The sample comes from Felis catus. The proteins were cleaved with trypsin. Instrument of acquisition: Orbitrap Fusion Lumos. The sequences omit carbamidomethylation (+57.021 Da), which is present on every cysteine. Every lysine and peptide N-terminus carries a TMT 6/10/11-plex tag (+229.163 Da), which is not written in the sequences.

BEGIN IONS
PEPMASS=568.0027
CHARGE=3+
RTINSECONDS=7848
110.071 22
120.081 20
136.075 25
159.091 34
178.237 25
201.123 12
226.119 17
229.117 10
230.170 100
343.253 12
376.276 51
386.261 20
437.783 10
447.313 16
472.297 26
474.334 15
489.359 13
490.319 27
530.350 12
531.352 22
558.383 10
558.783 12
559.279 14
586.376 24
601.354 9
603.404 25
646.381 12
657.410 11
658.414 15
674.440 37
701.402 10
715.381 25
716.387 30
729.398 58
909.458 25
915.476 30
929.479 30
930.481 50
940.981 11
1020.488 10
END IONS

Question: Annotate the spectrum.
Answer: 376.276 = y1 +K; 490.319 = y2 +N; 603.404 = y3 +L; 674.440 = y4 +A; 343.253 = b1 +L; 472.297 = b2 +E; 729.398 = b4 +EQ; 915.476 = b5 +W; 586.376 = y3-NH3; 657.410 = y4-NH3; 701.402 = a4; 159.091 = Imm-W; 230.170 = whole tag

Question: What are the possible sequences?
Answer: LEEQWLALNK (confidence 0.99)

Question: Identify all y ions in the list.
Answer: y1, y2, y3 and y4.

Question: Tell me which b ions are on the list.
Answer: b1, b2, b4 and b5.

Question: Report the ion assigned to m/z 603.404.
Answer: For m/z 603.404, the assignment is y3: the last 3 residues (LNK), charge 1+.

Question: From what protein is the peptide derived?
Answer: Spectrin repeat containing nuclear envelope protein 2 (SYNE2, A0ABI7ZTI8), residues 4919 to 4928.